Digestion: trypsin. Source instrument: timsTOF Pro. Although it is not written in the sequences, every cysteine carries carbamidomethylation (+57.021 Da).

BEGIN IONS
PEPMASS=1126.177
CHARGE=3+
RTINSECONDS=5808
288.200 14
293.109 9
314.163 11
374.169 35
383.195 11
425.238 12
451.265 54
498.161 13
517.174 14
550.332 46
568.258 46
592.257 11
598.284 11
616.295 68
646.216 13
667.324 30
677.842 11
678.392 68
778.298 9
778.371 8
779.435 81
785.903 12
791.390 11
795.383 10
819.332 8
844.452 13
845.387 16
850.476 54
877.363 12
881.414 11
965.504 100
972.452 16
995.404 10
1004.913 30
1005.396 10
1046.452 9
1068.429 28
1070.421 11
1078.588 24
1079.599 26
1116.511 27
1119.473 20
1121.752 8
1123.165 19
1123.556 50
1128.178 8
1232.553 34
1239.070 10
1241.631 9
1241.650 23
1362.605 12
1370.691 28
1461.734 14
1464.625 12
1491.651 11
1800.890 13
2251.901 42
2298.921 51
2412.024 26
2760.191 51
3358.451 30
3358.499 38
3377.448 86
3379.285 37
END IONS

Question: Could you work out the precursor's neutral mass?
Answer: From (m/z − 1.00728) × 3 we get 3375.509 Da.

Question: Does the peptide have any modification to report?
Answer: Yes. Modification list: oxidation on M10.

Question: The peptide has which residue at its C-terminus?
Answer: R, that is, arginine.

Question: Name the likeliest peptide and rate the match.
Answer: EIPFEPMGAM[Oxidation]LEEEEEEEYLDATQVYLR
Conf.: 95%
Next best: none found

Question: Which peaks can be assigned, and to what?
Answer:
y8	965.504
y6	779.435
b5	616.295
y5	678.392
y7	850.476
y3	451.265
b19	2298.921
y4	550.332
PFE internal	374.169
b11	1232.553
y11	1370.691
b20	2412.024
y9 iso1	1079.599
y9	1078.588
y10	1241.650
b10	1119.473
b9	972.452
EEEE internal	517.174
y2	288.200
b5-H2O	598.284